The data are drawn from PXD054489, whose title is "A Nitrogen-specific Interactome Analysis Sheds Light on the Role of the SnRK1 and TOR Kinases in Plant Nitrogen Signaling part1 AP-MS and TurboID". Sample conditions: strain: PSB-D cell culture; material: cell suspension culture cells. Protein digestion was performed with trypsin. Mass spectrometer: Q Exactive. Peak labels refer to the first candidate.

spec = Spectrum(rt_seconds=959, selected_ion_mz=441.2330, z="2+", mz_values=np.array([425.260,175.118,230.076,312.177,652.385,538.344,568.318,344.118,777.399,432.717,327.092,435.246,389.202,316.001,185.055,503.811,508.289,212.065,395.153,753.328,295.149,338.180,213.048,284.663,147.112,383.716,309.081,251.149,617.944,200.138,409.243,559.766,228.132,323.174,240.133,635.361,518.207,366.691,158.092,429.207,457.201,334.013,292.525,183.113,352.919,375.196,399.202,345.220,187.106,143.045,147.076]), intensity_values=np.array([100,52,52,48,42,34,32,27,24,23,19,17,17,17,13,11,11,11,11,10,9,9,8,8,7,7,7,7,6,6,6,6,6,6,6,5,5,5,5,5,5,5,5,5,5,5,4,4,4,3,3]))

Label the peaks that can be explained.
{"y1": 175.118, "y2": 312.177, "y3": 425.260, "y4": 538.344, "y5": 652.385, "y6^2+": 383.716, "b2": 230.076, "b3": 344.118, "b4": 457.201, "y1-17": 158.092, "y2-17": 295.149, "y5-17": 635.361, "b2-18": 212.065, "b2-17": 213.048, "b3-17": 327.092, "a4": 429.207, "precursor-17^2+": 432.717, "int(NI-28)": 200.138, "int(NI)": 228.132, "int(IH)": 251.149}

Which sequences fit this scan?
DNNIIHR
ID confidence: very strong, 99%

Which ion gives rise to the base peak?
The peak at m/z 425.260 is the ion y3, which here means the last 3 residues (IHR), charge 1+.

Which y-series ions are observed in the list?
y1, y2, y3, y4, y5 and y6.